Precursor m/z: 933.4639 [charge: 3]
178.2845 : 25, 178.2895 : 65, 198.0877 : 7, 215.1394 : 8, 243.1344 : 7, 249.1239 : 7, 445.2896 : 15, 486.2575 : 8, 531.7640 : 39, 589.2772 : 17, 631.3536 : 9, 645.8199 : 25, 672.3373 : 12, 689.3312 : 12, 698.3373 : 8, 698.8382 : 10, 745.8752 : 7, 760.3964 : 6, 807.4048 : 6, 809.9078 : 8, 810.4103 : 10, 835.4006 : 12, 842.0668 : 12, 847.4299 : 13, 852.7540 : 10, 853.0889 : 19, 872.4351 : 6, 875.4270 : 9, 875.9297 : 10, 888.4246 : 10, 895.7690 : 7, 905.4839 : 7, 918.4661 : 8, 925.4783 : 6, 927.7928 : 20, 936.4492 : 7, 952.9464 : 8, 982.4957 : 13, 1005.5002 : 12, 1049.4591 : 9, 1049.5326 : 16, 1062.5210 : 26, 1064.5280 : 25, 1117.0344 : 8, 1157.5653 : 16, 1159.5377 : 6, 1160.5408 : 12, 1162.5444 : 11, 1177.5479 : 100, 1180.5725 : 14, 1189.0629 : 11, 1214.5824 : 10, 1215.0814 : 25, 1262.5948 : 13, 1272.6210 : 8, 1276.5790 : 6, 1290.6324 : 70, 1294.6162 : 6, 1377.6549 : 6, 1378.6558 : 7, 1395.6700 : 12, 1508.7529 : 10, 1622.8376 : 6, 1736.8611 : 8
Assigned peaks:
| m/z | ion |
|---|---|
| 445.2896 | y4 |
| 631.3536 | y6 +AD |
| 760.3964 | y7 +E |
| 847.4299 | y8 +S |
| 918.4661 | y9 +A |
| 1005.5002 | y10 +S |
| 1062.5210 | y11 +G |
| 531.7640 | y11++ |
| 1177.5479 | y12 +N[+0.9840] |
| 589.2772 | y12++ |
| 1290.6324 | y13 +I |
| 645.8199 | y13++ |
| 809.9078 | y16++ +NTI |
| 875.4270 | y17++ +M |
| 982.4957 | y19++ +TL |
| 1214.5824 | y22++ +DWY |
| 852.7540 | y23+++ +K |
| 895.7690 | y24+++ +E |
| 243.1344 | b2 +IE |
| 486.2575 | b4 +KD |
| 672.3373 | b5 +W |
| 835.4006 | b6 +Y |
| 936.4492 | b7 +T |
| 1049.5326 | b8 +L |
| 1180.5725 | b9 +M |
| 1294.6162 | b10 +N |
| 1395.6700 | b11 +T |
| 698.3373 | b11++ |
| 1508.7529 | b12 +I |
| 1736.8611 | b14 +IN[+0.9840] |
| 1159.5377 | y12-H2O |
| 1272.6210 | y13-H2O |
| 1377.6549 | b11-H2O |
| 689.3312 | b11-H2O++ |
| 745.8752 | b12-H2O++ |
| 215.1394 | a2 |
| 807.4048 | a6 |
| 927.7928 | prec-NH3+++ |
| 698.8382 | b11++ iso1 |
| 810.4103 | y16++ iso1 |
| 853.0889 | y23+++ iso1 |
| 875.9297 | y17++ iso1 |
| 1215.0814 | y22++ iso1 |
| 1378.6558 | b11-H2O iso1 |
Suggested sequence: IEKDWYTLMNTIIN[+0.9840]GSASEADAARK
Posterior probability: 99%
Modified residues: deamidation on N14; Molecular formula: C121H192N32O42S; Monoisotopic mass: 2797.3593 Da; Error: +3.8 ppm; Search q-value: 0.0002; Taxon: Escherichia coli; Measured neutral mass: 2797.370 Da; Order not fixed by the main ion series: A20-D21, A22-K25

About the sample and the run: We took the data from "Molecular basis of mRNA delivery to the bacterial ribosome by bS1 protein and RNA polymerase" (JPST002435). Organism: Escherichia coli. Sample details: fraction: peptide SEC fraction 9. The protein sample was treated with trypsin for digestion. Recorded with HCD fragmentation (instrument: Orbitrap Fusion Lumos).